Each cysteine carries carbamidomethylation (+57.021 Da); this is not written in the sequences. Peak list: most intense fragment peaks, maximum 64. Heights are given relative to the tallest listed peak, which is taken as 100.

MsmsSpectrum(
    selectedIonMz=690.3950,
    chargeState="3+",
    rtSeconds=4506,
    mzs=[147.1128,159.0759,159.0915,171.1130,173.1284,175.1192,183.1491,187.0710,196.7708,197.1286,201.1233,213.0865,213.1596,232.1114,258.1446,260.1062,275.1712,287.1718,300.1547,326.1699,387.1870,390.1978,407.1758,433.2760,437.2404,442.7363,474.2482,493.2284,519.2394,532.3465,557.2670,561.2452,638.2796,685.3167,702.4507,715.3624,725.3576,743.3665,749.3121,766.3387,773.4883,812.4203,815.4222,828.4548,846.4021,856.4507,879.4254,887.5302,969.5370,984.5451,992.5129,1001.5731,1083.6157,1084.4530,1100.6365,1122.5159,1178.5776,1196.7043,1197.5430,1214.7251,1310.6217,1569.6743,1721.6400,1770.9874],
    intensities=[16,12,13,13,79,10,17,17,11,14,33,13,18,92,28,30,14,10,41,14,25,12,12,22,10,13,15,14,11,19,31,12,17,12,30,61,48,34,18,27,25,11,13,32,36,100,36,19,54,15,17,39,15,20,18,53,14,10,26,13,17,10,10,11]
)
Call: REVGDVSILVNNAGIVTGKK [99%]
Chemical formula: C89H157N27O29 | Explained intensity: 36% | Protein's organism: Dicentrarchus labrax | Precursor neutral mass: 2068.163 Da
Assignments: 856.4507 = b8; 969.5370 = b9; 725.3576 = b7-H2O; 1001.5731 = y10; 743.3665 = b7; 828.4548 = a8; 557.2670 = b5; 702.4507 = y7; 258.1446 = internal VTG; 773.4883 = y8; 433.2760 = y4; 887.5302 = y9; 532.3465 = y5; 1100.6365 = y11; 147.1128 = y1; 984.5451 = y10-NH3; 1083.6157 = y11-NH3; 1196.7043 = y12-NH3; 287.1718 = internal TGK
Apparently also in the isolation window: CVFEMPVENEK, charge 2, m/z 691.31; its peaks: 260.1062 = b2; 390.1978 = y3; 407.1758 = b3; 519.2394 = y4; 715.3624 = y6; 846.4021 = y7; 1122.5159 = y9

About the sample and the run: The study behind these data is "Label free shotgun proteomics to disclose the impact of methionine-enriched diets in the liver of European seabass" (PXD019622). organism=Dicentrarchus labrax. Proteolysis was carried out with trypsin. Instrument used: Q Exactive.